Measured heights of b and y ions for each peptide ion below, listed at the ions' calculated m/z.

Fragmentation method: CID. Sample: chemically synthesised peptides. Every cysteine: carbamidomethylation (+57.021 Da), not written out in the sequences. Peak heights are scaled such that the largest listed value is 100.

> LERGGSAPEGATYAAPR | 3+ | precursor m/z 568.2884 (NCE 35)
* 175.119|3 (y1)
* 243.134|2 (b2)
* 272.172|28 (y2)
* 289.158|6 (y5²⁺)
* 336.177|2 (b7²⁺)
* 339.682|11 (y6²⁺)
* 343.209|57 (y3)
* 375.201|6 (y7²⁺)
* 384.704|9 (b8²⁺)
* 399.235|1 (b3)
* 403.711|2 (y8²⁺)
* 414.246|100 (y4)
* 449.225|29 (b9²⁺)
* 477.736|18 (b10²⁺)
* 513.278|58 (b5)
* 516.759|54 (y10²⁺)
* 552.278|3 (y11²⁺)
* 563.778|1 (b12²⁺)
* 577.309|71 (y5)
* 600.310|6 (b6)
* 624.304|1 (y13²⁺)
* 645.310|74 (b13²⁺)
* 671.347|95 (b7)
* 678.357|48 (y6)
* 680.828|74 (b14²⁺)
* 716.347|46 (b15²⁺)
* 730.866|8 (y15²⁺)
* 749.394|8 (y7)
* 806.416|18 (y8)
* 897.442|15 (b9)
* 935.458|3 (y9)
* 954.464|6 (b10)
* 1025.501|12 (b11)
* 1032.511|1 (y10)
* 1126.549|4 (b12)

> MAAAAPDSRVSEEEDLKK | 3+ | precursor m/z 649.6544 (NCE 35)
* 203.085|4 (b2)
* 252.163|2 (y4²⁺)
* 274.122|9 (b3)
* 275.208|2 (y2)
* 345.159|5 (b4)
* 388.292|7 (y3)
* 416.196|12 (b5)
* 485.742|1 (b10²⁺)
* 489.243|3 (y8²⁺)
* 503.319|1 (y4)
* 513.249|2 (b6)
* 529.258|1 (b11²⁺)
* 538.777|1 (y9²⁺)
* 616.828|2 (y10²⁺)
* 628.276|25 (b7)
* 632.361|10 (y5)
* 660.344|13 (y11²⁺)
* 715.308|1 (b8)
* 717.857|2 (y12²⁺)
* 722.822|2 (b14²⁺)
* 766.384|87 (y13²⁺)
* 780.336|3 (b15²⁺)
* 801.902|44 (y14²⁺)
* 836.878|2 (b16²⁺)
* 837.421|37 (y15²⁺)
* 872.939|100 (y16²⁺)
* 890.447|1 (y7)
* 900.925|2 (b17²⁺)
* 908.458|35 (y17²⁺)
* 977.479|1 (y8)

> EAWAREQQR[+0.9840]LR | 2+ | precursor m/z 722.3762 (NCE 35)
* 288.203|3 (y2)
* 573.347|1 (y4)
* 614.305|5 (b5)
* 622.336|1 (y9²⁺)
* 657.855|18 (y10²⁺)
* 701.405|100 (y5)
* 743.347|5 (b6)
* 830.448|3 (y6)
* 871.406|2 (b7)
* 999.464|2 (b8)
* 1269.633|4 (b10)

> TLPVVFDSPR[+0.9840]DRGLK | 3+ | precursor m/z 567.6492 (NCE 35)
* 215.139|5 (b2)
* 465.262|2 (y8²⁺)
* 596.309|1 (y10²⁺)
* 645.844|1 (y11²⁺)
* 695.378|1 (y12²⁺)
* 743.904|100 (y13²⁺)

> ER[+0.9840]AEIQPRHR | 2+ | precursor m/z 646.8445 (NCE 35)
* 287.135|5 (b2)
* 312.178|30 (y2)
* 347.199|3 (y5²⁺)
* 358.172|2 (b3)
* 403.741|72 (y6²⁺)
* 468.279|12 (y3)
* 487.215|4 (b4)
* 503.781|77 (y8²⁺)
* 559.789|7 (b9²⁺)
* 565.332|36 (y4)
* 582.323|70 (y9²⁺)
* 600.299|1 (b5)
* 693.390|8 (y5)
* 728.357|3 (b6)
* 806.474|28 (y6)
* 935.517|2 (y7)
* 981.511|27 (b8)
* 1006.554|11 (y8)
* 1118.570|100 (b9)

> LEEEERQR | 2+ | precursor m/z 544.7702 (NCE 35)
* 175.119|9 (y1)
* 243.134|15 (b2)
* 294.664|28 (y4²⁺)
* 303.178|16 (y2)
* 359.186|30 (y5²⁺)
* 372.177|4 (b3)
* 423.707|100 (y6²⁺)
* 457.714|3 (b7²⁺)
* 459.279|31 (y3)
* 488.228|10 (y7²⁺)
* 501.219|7 (b4)
* 588.321|10 (y4)
* 630.262|5 (b5)
* 717.364|3 (y5)
* 786.363|19 (b6)
* 846.406|3 (y6)
* 914.421|15 (b7)

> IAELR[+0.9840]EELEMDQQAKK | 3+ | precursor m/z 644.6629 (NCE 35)
* 185.128|3 (b2)
* 292.674|1 (b5²⁺)
* 301.685|1 (y5²⁺)
* 314.171|6 (b3)
* 424.718|1 (y7²⁺)
* 427.255|5 (b4)
* 489.240|1 (y8²⁺)
* 545.782|3 (y9²⁺)
* 584.340|1 (b5)
* 602.362|2 (y5)
* 610.303|3 (y10²⁺)
* 665.813|2 (b11²⁺)
* 674.824|23 (y11²⁺)
* 753.367|21 (y12²⁺)
* 809.909|17 (y13²⁺)
* 848.429|1 (y7)
* 874.430|100 (y14²⁺)
* 909.949|41 (y15²⁺)

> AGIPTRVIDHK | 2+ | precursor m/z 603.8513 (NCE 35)
* 242.150|1 (b3)
* 284.172|28 (y2)
* 399.199|1 (y3)
* 483.280|8 (y8²⁺)
* 512.283|2 (y4)
* 530.799|14 (b10²⁺)
* 539.822|19 (y9²⁺)
* 568.333|1 (y10²⁺)
* 695.420|1 (b7)
* 808.504|6 (b8)
* 923.531|100 (b9)
* 965.553|6 (y8)
* 1060.590|9 (b10)
* 1078.637|3 (y9)

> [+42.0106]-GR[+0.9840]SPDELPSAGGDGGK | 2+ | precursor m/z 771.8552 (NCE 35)
* 257.124|4 (b2)
* 261.156|2 (y3)
* 344.156|11 (b3)
* 373.177|2 (y9²⁺)
* 429.719|2 (y10²⁺)
* 433.204|3 (y5)
* 441.209|2 (b4)
* 490.226|14 (y6)
* 491.727|3 (b9²⁺)
* 494.241|1 (y11²⁺)
* 527.246|4 (b10²⁺)
* 551.754|3 (y12²⁺)
* 556.236|3 (b5)
* 561.263|8 (y7)
* 584.267|2 (b12²⁺)
* 600.281|14 (y13²⁺)
* 643.797|13 (y14²⁺)
* 648.295|3 (y8)
* 670.292|2 (b14²⁺)
* 685.279|17 (b6)
* 698.802|5 (b15²⁺)
* 722.339|13 (y15²⁺)
* 745.348|100 (y9)
* 798.363|30 (b7)
* 858.432|21 (y10)
* 895.416|2 (b8)
* 982.448|2 (b9)
* 987.474|3 (y11)
* 1053.485|4 (b10)
* 1102.501|2 (y12)
* 1110.506|2 (b11)
* 1167.528|2 (b12)
* 1199.554|25 (y13)
* 1282.555|2 (b13)
* 1286.586|12 (y14)
* 1339.576|2 (b14)
* 1396.598|2 (b15)

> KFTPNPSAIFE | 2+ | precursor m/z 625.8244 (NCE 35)
* 276.171|6 (b2)
* 295.129|53 (y2)
* 343.187|1 (b6²⁺)
* 377.218|15 (b3)
* 386.703|1 (b7²⁺)
* 408.213|12 (y3)
* 422.222|1 (b8²⁺)
* 479.250|15 (y4)
* 552.298|50 (b10²⁺)
* 588.314|25 (b5)
* 663.335|22 (y6)
* 685.367|2 (b6)
* 772.399|8 (b7)
* 777.378|2 (y7)
* 843.436|23 (b8)
* 874.430|24 (y8)
* 956.520|100 (b9)
* 975.478|8 (y9)
* 1103.588|20 (b10)
* 1122.547|2 (y10)